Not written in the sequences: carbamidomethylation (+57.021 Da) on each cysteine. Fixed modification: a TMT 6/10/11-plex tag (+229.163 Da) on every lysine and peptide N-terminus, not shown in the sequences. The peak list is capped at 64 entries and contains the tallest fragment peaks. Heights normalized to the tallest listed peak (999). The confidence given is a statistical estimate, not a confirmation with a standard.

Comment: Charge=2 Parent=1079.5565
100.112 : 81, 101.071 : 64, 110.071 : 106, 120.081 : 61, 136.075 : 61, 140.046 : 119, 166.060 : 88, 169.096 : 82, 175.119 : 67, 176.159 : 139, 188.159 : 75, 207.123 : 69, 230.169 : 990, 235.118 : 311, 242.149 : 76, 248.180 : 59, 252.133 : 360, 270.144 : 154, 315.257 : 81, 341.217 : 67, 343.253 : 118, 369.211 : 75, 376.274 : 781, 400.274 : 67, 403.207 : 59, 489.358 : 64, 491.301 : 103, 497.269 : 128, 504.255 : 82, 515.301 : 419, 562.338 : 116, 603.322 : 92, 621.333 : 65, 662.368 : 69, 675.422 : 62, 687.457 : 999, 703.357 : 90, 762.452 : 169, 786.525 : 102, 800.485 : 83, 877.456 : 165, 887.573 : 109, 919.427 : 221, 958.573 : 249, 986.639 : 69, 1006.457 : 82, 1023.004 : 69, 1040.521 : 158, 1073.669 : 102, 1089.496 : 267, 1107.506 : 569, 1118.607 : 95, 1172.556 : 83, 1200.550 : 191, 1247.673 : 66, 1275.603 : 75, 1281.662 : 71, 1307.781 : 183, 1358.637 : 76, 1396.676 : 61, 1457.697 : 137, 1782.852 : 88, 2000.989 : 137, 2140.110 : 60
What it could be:
#1 LGDFSQYCPVSLADK (confidence 0.90)
Mass error: -9.1 ppm
Intensity explained: 42%
Backbone bonds with an ion: 12 of 14
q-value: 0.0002
Organism: Nematostella vectensis
Stretches of unproven order: S5-Q6, P9-V10
Peak labels: 376.274 -> y1, 491.301 -> y2, 562.338 -> y3, 675.422 -> y4, 762.452 -> y5, 958.573 -> y7, 1118.607 -> y8, 1281.662 -> y9, 343.253 -> b1, 400.274 -> b2, 515.301 -> b3, 662.368 -> b4, 877.456 -> b6, 1040.521 -> b7, 1200.550 -> b8, 1396.676 -> b10, 1782.852 -> b14, 315.257 -> a1, 1172.556 -> a8, 101.071 -> imm Q, 120.081 -> imm F, 136.075 -> imm Y, 230.169 -> intact tag

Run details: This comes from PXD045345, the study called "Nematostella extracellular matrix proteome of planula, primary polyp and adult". Taxonomy: Nematostella vectensis. The sample: material: decellularized mesoglea (extracellular matrix). Protease for the digest: trypsin. Tandem mass spectra were obtained on Q Exactive.